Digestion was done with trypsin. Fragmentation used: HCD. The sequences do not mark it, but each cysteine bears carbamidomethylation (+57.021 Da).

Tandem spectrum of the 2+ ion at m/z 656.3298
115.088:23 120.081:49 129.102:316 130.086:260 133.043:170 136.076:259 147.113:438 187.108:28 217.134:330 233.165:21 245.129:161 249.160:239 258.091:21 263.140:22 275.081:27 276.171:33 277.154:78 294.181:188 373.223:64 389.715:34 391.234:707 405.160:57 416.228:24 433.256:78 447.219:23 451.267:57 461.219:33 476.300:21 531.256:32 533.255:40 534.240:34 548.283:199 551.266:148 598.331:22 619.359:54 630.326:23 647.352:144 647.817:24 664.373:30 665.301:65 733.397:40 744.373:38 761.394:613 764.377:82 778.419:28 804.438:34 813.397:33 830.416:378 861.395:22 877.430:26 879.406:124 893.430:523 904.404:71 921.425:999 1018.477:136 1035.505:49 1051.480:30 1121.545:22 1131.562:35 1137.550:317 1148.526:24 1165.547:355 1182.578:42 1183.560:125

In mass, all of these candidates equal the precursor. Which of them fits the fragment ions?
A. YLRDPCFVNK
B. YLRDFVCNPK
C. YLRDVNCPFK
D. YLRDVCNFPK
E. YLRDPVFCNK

YLRDVNCPFK (C).

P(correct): 99%
Fragment annotation:
mz,ion
921.425,b7
391.234,y3
761.394,b6
893.430,a7
147.113,y1
1165.547,b9
217.134,internal PF-CO
1137.550,a9
129.102,y1-H2O
130.086,y1-NH3
136.076,imm Y
249.160,a2
548.283,b4
294.181,y2
133.043,imm C(cam)
245.129,internal PF
551.266,y4
647.352,b5
1018.477,b8
879.406,y7
764.377,y6
277.154,b2
433.256,b3
904.404,b7-NH3
373.223,y3-H2O
405.160,internal CPF
619.359,a5
1035.505,y8
120.081,imm F
533.255,y4-H2O
733.397,a6
744.373,b6-NH3
1131.562,y9-NH3
534.240,y4-NH3
276.171,y2-H2O
461.219,b7^2
531.256,b4-NH3
275.081,internal NC
647.817,parent-NH3^2
1148.526,b9-NH3
416.228,b3-NH3
630.326,b5-NH3
861.395,y7-H2O
258.091,internal CP